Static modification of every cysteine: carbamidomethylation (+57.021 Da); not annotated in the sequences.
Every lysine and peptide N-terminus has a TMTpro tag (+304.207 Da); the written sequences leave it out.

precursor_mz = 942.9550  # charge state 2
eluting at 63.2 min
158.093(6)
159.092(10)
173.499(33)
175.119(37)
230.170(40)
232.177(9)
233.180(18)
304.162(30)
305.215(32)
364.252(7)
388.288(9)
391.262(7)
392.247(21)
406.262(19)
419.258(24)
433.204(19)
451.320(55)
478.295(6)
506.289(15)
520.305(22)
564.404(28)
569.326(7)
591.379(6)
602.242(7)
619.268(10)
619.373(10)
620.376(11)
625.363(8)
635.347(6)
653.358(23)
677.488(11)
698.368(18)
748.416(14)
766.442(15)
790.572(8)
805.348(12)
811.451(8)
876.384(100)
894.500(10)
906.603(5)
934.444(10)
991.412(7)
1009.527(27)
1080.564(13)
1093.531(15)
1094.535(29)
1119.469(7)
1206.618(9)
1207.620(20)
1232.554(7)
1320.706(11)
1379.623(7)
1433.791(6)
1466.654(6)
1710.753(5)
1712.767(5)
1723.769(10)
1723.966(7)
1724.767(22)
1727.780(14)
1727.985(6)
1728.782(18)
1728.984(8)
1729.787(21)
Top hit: NSFLQDAWGEEER (confidence 99%)
Molecular formula: C76[13C]7H122N20[15N]2O28
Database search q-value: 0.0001
Protein match: Galectin-8 (Lgals8, Q62665)
Residues: 241-253
Taxon: Rattus norvegicus
Order taken from the database: G9-E10
Fragment annotation:
158.093(6) (y1-NH3)
159.092(10) (imm. W)
173.499(33) (n/a)
175.119(37) (y1)
230.170(40) (n/a)
232.177(9) (n/a)
233.180(18) (n/a)
304.162(30) (y2)
305.215(32) (intact tag)
364.252(7) (n/a)
388.288(9) (n/a)
391.262(7) (a1)
392.247(21) (n/a)
406.262(19) (n/a)
419.258(24) (b1)
433.204(19) (y3)
451.320(55) (n/a)
478.295(6) (a2)
506.289(15) (b2)
520.305(22) (n/a)
564.404(28) (n/a)
569.326(7) (n/a)
591.379(6) (n/a)
602.242(7) (y5-NH3)
619.268(10) (y5)
619.373(10) (n/a)
620.376(11) (n/a)
625.363(8) (a3)
635.347(6) (b3-H2O)
653.358(23) (b3)
677.488(11) (n/a)
698.368(18) (n/a)
748.416(14) (n/a)
766.442(15) (b4)
790.572(8) (n/a)
805.348(12) (y6)
811.451(8) (n/a)
876.384(100) (y7)
894.500(10) (b5)
906.603(5) (n/a)
934.444(10) (parent-NH3++)
991.412(7) (y8)
1009.527(27) (b6)
1080.564(13) (b7)
1093.531(15) (n/a)
1094.535(29) (n/a)
1119.469(7) (y9)
1206.618(9) (n/a)
1207.620(20) (n/a)
1232.554(7) (y10)
1320.706(11) (n/a)
1379.623(7) (y11)
1433.791(6) (n/a)
1466.654(6) (y12)
1710.753(5) (n/a)
1712.767(5) (n/a)
1723.769(10) (n/a)
1723.966(7) (n/a)
1724.767(22) (n/a)
1727.780(14) (n/a)
1727.985(6) (n/a)
1728.782(18) (n/a)
1728.984(8) (n/a)
1729.787(21) (n/a)

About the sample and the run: The sample was obtained from Rattus norvegicus. Digestion enzyme: trypsin. MS instrument: Orbitrap Fusion | fragmentation: HCD.